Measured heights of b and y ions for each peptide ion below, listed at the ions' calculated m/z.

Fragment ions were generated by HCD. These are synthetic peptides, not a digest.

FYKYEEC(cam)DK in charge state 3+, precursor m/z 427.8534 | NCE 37
(147.113,490) (y1);
(262.140,460) (y2);
(311.139,40) (b2);
(422.170,869) (y3);
(486.211,110) (y7 2+);
(551.213,450) (y4);
(602.297,50) (b4);
(680.256,380) (y5);
(731.340,30) (b5);
(843.319,999) (y6);
(971.414,110) (y7)

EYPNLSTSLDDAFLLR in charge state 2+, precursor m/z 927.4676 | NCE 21
(175.119,20) (y1);
(288.203,20) (y2);
(293.113,20) (b2);
(401.287,30) (y3);
(548.355,20) (y4);
(617.293,60) (b5);
(619.393,20) (y5);
(704.325,20) (b6);
(734.420,20) (y6);
(781.415,999) (y14 2+);
(849.446,40) (y7);
(862.946,20) (y15 2+);
(962.531,30) (y8);
(1049.563,60) (y9);
(1150.610,70) (y10);
(1237.642,130) (y11);
(1350.726,20) (y12);
(1561.822,20) (y14)

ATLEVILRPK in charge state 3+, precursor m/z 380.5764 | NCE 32
(147.113,80) (y1);
(173.092,260) (b2);
(244.166,210) (y2);
(257.179,20) (y4 2+);
(313.721,120) (y5 2+);
(363.255,60) (y6 2+);
(400.267,280) (y3);
(415.219,20) (b4);
(427.777,60) (y7 2+);
(484.319,30) (y8 2+);
(513.351,979) (y4);
(626.435,999) (y5);
(725.503,879) (y6);
(854.546,500) (y7)

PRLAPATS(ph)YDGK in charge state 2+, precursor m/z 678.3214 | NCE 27
(147.113,190) (y1);
(204.134,999) (y2);
(254.161,180) (b2);
(319.161,230) (y3);
(367.245,70) (b3);
(438.282,549) (b4);
(482.225,200) (y4);
(606.372,350) (b6);
(649.223,60) (y5);
(707.420,140) (b7);
(918.360,230) (y8);
(1152.509,210) (b10);
(1209.530,50) (b11)